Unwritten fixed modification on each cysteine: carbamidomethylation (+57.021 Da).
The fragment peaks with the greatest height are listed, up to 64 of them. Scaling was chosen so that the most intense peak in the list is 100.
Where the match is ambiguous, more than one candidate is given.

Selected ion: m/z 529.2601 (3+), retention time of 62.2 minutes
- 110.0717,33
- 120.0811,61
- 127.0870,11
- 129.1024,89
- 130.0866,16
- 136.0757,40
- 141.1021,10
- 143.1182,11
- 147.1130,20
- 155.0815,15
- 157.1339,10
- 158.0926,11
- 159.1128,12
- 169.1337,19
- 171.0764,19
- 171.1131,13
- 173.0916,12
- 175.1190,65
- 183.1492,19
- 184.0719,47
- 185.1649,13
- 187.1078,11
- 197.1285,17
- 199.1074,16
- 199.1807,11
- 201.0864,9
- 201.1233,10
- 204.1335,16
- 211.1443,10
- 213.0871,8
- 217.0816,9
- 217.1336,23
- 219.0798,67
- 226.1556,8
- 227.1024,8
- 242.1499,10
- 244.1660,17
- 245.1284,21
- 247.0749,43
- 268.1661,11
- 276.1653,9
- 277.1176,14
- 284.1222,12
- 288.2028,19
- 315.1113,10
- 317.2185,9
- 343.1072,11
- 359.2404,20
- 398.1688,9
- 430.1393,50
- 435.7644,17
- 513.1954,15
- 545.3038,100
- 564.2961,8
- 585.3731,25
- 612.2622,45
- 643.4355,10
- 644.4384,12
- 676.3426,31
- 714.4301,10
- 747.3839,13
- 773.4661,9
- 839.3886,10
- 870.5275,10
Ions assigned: 175.1190: y1, 288.2028: y2, 359.2404: y3, 545.3038: y5, 676.3426: y6, 747.3839: y7, 197.1285: b2, 612.2622: b6, 839.3886: b8, 158.0926: y1-17, 169.1337: a2, 284.1222: int. PDA, 398.1688: int. PDAN, 513.1954: int. PDAND
Ranking: {"VPDANDLNAMGEALR": "99%"}
PTMs: none
Molecular formula: C65H108N20O24S
Monoisotopic mass: 1584.7566 Da
Precursor error: +1.2 ppm
Share of listed intensity explained: 28%
Bonds covered: 8 of 14
Protein: Transketolase (tkt, Q1CVV7)
Location: 231-245
Residues the ladder does not order: V1-P2, D3-D6, L7-N8, G11-E12

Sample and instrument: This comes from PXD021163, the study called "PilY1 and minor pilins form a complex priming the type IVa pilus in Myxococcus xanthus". The material is from Myxococcus xanthus DK 1622. Sample details: strain: DK1622 derivative. Digestion enzyme: trypsin. Spectrometer: Q Exactive.